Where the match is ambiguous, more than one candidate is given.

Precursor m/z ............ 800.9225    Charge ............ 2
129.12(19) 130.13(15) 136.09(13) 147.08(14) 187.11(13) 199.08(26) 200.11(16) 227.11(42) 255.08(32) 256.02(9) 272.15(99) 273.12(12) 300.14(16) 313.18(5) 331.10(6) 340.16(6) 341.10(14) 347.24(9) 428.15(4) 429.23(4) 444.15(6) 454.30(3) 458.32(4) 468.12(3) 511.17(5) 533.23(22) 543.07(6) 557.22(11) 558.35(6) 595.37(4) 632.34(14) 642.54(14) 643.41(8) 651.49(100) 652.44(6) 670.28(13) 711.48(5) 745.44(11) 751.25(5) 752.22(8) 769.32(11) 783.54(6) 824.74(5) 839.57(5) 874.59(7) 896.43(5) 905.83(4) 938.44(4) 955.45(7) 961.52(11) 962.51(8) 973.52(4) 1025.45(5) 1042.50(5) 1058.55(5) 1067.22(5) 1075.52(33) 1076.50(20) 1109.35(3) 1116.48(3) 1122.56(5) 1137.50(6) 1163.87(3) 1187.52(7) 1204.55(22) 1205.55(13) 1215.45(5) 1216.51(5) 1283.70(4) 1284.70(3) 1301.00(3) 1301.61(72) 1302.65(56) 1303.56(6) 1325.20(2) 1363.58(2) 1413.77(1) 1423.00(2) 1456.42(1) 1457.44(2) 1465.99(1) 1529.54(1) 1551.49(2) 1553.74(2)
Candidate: WIPENSEIVWSIK, probability 0.99
Modifications: none | Chemical formula: C76H113N17O21 | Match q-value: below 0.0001 | Taxon: Xenopus laevis | Residues whose order the peaks leave open: W1-I2, S11-I12
Interpreted peaks:
- 129.12: y1-H2O
- 147.08: y1
- 272.15: a2
- 300.14: b2
- 347.24: y3
- 533.23: y4
- 632.34: y5
- 642.54: y11-H2O^2+
- 651.49: y11^2+
- 745.44: y6
- 874.59: y7
- 961.52: y8
- 962.51: y8 M+1
- 1058.55: y9-NH3
- 1075.52: y9
- 1076.50: y9 M+1
- 1187.52: y10-NH3
- 1204.55: y10
- 1205.55: y10 M+1
- 1283.70: y11-H2O
- 1301.61: y11
- 1302.65: y11 M+1

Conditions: The material is from Xenopus laevis. Recorded for this sample: material: egg extract; extract: biotinylated H3.3 N-terminal tail peptide pull-down, streptavidin beads. The protein sample was treated with trypsin for digestion. Instrument used: Orbitrap Fusion. Fragmentation used: HCD. Low-resolution MS/MS; allow 0.5 m/z on fragment masses.